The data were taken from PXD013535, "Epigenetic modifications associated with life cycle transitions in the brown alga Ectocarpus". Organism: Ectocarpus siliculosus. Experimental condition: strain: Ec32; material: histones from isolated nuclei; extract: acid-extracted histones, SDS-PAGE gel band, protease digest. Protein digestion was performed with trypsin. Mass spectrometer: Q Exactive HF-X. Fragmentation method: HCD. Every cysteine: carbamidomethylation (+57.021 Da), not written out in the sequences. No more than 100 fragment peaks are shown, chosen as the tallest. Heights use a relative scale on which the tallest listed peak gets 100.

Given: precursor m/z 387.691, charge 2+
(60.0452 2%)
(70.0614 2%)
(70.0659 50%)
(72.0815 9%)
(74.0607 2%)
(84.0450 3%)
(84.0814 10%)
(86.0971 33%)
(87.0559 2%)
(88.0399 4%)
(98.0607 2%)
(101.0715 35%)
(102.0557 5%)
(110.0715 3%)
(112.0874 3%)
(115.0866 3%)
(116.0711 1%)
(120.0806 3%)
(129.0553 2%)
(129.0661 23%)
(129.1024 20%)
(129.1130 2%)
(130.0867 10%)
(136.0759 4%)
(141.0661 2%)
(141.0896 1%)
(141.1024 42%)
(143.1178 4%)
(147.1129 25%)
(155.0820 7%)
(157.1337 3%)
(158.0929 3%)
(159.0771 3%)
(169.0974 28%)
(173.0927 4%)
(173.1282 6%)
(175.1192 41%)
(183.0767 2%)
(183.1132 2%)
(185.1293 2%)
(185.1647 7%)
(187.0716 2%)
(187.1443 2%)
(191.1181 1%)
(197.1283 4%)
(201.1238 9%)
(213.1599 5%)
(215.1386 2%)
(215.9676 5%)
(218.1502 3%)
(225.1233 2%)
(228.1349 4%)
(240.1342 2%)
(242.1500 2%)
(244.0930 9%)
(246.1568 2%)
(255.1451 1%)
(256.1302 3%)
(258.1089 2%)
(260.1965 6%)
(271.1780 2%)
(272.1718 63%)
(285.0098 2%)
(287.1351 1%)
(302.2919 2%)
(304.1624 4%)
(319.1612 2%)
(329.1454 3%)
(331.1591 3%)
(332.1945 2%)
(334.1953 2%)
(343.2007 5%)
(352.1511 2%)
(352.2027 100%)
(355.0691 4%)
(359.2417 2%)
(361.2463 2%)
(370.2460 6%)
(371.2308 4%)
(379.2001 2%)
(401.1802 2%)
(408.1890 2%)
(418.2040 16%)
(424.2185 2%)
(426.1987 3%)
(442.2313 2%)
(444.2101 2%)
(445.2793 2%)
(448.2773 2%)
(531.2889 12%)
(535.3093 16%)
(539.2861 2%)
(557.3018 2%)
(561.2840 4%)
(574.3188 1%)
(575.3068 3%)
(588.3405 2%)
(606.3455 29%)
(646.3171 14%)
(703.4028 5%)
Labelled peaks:
175.12,y1 +R
304.16,y2 +E
418.20,y3 +N
531.29,y4 +L
646.32,y5 +D
129.07,b2 +GA
244.09,b3 +D
158.09,y1-NH3
287.14,y2-NH3
401.18,y3-NH3
101.07,a2
84.05,imm E-H2O
86.10,imm L/I
87.06,imm N
88.04,imm D
102.06,imm E
112.09,imm R-NH3
129.11,imm R
Candidate sequences: {"GADLNER": "very high, 98%"}
Modifications: none; Elemental formula: C30H51N11O13; Calculated mass: 773.3668 Da; Backbone bonds with an ion: 5 of 6; Neutral mass: 773.367 Da; Stretches of unproven order: G1-A2